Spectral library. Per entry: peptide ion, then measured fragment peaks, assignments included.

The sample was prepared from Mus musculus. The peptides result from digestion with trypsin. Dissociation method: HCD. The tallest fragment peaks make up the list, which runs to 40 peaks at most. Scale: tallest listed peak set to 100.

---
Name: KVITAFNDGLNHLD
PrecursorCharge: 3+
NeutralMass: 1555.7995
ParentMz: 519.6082
mass: [110.07,120.08,129.10,134.05,143.12,155.12,173.09,191.12,197.17,230.08,235.08,251.15,252.11,262.12,268.17,323.25,341.26,348.17,365.19,377.15,384.19,394.22,422.22,424.29,442.30,481.21,485.35,495.33,498.23,513.34,535.30,537.24,611.32,632.41,650.33,660.41,668.34,783.36,880.38,897.41]
intensity: [18.9,100.0,15.6,5.6,3.4,5.6,4.5,3.7,6.2,5.1,6.0,4.6,18.8,5.6,3.2,4.1,8.0,4.7,11.2,3.5,13.3,4.0,4.0,4.7,3.9,5.3,6.1,7.6,18.8,28.7,5.1,3.9,5.2,3.4,3.4,10.6,12.1,7.6,3.6,4.1]
ion: ["immonium H","immonium F",null,"y1",null,null,"internal TA",null,null,"internal ND",null,"internal HL","internal NH","internal FN",null,"b3-H2O","b3",null,"internal LNH","internal FND","y3",null,"internal GLNH","b4-H2O","b4","y4-NH3","a5","b5-H2O","y4","b5",null,null,"y5","a6","y6-H2O","b6","y6","y7","y8-NH3","y8"]
Estimated confidence: almost certain, 99%

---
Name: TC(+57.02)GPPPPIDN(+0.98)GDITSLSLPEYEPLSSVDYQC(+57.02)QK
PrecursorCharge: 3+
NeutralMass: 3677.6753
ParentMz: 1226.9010
mass: [126.05,138.05,168.07,183.15,186.08,199.11,204.09,227.10,270.14,290.09,293.11,319.11,366.14,371.19,390.16,435.20,513.21,519.21,563.26,610.26,617.33,662.81,663.31,668.29,726.32,820.40,841.35,921.91,922.41,935.43,940.42,1027.45,1114.48,1209.11,1222.50,1324.62,1335.58,1453.66,1616.72,1842.82]
intensity: [22.2,100.0,57.3,10.5,23.9,12.3,83.5,43.6,15.6,26.0,9.8,11.1,33.9,14.0,30.0,19.4,30.2,57.5,10.4,14.8,10.8,12.6,12.6,14.1,29.6,18.5,35.9,25.3,41.3,14.1,10.8,25.1,32.8,13.9,20.8,100.0,18.8,15.8,10.1,40.6]
ion: [null,null,null,null,null,"internal PE-CO",null,"internal PE",null,null,"internal EY","b3",null,null,"internal PEY","y3","b5","internal PEYE","y4","b6","internal PPPPID","y11 2+","y11 2+ iso1",null,"y5","b8","y6","y15 2+","y7-H2O","b9","y7","y8","y9",null,"b12","y11","b13","y12","y13","y15"]
Estimated confidence: highly likely, 95%